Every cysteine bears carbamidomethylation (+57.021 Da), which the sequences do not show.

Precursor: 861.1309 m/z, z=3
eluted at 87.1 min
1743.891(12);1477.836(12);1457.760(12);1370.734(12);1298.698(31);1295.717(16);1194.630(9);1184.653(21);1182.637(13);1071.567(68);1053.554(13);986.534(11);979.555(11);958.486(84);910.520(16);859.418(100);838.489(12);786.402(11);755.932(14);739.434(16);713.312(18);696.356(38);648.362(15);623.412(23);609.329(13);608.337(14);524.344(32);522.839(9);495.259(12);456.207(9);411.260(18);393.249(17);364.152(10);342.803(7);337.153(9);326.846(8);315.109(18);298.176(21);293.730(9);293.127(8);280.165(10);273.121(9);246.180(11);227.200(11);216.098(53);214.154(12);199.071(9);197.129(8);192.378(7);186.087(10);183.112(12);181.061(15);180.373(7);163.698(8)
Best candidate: SQPVTLLVDTASANLLVYSSEFVK
Match probability: 0.99
Next best: none
Monoisotopic mass: 2580.3687 Da; Mass error: +0.8 ppm; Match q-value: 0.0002
Fragment matches: 186.087 [AN internal], 197.129 [y3^2], 199.071 [b2-17], 216.098 [b2], 246.180 [y2], 273.121 [SAN internal], 280.165 [PVT-18 internal], 298.176 [PVT internal], 364.152 [SEF internal], 393.249 [y3], 411.260 [PVTL internal], 495.259 [b5-18], 524.344 [PVTLL internal], 608.337 [b6-18], 609.329 [y5], 623.412 [PVTLLV internal], 696.356 [y6], 739.434 [b7], 859.418 [y7], 958.486 [y8], 1053.554 [y9-18], 1071.567 [y9], 1184.653 [y10], 1194.630 [b12-18], 1298.698 [y11], 1743.891 [y16]

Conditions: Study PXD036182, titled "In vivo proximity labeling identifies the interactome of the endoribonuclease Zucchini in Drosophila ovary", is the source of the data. The biological source of the sample is Drosophila melanogaster. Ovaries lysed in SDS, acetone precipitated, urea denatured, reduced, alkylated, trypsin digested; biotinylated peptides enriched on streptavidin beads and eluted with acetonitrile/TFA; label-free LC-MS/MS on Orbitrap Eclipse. Sample details: material: ovary; extract: streptavidin-enriched biotinylated peptides. Proteolytic enzyme: trypsin. Recorded with HCD fragmentation (instrument: Orbitrap Eclipse).